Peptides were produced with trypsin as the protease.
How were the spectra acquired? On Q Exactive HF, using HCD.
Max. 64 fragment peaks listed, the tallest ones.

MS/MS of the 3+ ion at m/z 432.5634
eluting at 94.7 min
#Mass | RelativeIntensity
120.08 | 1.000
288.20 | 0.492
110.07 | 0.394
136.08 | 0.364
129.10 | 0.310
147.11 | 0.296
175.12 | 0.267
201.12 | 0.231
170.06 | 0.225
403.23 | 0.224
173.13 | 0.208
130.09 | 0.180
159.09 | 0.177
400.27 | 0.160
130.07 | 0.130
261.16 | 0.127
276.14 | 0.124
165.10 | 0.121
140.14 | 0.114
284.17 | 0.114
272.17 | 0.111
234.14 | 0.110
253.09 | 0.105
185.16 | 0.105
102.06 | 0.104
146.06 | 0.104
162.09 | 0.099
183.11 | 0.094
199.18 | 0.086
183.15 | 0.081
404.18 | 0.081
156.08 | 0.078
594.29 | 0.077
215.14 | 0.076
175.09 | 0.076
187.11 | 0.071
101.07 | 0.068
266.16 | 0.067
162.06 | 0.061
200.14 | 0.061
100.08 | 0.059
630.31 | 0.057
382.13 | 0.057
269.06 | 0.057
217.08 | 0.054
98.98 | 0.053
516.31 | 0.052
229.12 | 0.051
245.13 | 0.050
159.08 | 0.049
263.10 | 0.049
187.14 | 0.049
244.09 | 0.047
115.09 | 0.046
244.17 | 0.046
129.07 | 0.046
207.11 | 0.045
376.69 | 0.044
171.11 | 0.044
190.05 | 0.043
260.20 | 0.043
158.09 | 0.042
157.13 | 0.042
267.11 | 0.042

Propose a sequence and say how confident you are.
1. VIHDEWIDIR [99%]

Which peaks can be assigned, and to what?
y(1) at 175.12; y(2) at 288.20; y(3) at 403.23; y(4) at 516.31; b(5) at 594.29; y(1)-NH3 at 158.09; a(2) at 185.16; internal HDE at 382.13; immonium E at 102.06; immonium H at 110.07; immonium W at 159.09

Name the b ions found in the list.
b5.

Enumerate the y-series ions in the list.
y1, y2, y3 and y4.

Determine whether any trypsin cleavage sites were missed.
No missed sites.

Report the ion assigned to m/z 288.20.
At m/z 288.20: y(2), corresponding to the last 2 residues (IR), charge 1+.